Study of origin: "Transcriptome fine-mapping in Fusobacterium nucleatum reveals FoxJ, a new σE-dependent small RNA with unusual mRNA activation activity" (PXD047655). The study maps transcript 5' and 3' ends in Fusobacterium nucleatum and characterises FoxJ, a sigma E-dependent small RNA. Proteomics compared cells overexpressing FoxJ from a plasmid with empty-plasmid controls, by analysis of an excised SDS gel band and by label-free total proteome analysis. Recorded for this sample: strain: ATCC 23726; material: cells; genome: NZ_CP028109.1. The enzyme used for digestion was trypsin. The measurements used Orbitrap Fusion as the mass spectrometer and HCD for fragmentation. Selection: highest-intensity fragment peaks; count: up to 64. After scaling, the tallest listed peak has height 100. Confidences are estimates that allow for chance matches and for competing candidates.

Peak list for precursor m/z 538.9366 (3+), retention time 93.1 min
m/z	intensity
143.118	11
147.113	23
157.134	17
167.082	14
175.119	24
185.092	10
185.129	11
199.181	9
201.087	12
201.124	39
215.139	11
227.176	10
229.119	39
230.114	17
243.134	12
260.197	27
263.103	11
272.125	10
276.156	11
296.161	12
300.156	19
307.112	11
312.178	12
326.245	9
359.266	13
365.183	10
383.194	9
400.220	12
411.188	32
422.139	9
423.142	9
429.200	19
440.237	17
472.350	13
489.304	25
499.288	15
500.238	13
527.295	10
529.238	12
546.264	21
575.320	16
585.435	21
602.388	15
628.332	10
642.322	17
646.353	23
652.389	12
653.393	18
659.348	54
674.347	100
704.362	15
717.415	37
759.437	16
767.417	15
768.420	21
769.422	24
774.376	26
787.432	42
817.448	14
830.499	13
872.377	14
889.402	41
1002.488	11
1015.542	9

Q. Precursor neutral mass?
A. The m/z less the proton mass (1.00728), all multiplied by 3, is 1613.788 Da.

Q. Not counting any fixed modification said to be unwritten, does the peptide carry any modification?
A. No reportable modification.

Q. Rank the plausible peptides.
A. EALDIAIDDIRNQE, 99%

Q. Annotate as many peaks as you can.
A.
ion	m/z
y5	659.348
y7	889.402
b4-H2O	411.188
y6	774.376
y4	546.264
b4	429.200
internal-ALD	300.156
y5-NH3	642.322
y7-NH3	872.377
b2	201.087
y4-NH3	529.238
b3-H2O	296.161
y8	1002.488
Likely also present: RVTTSELLDITQLK (3+, m/z 539.65): y1 147.113, y2 260.197, y4 489.304, y5 602.388, b6 674.347, y6 717.415, b7 787.432, y7 830.499, b9 1015.542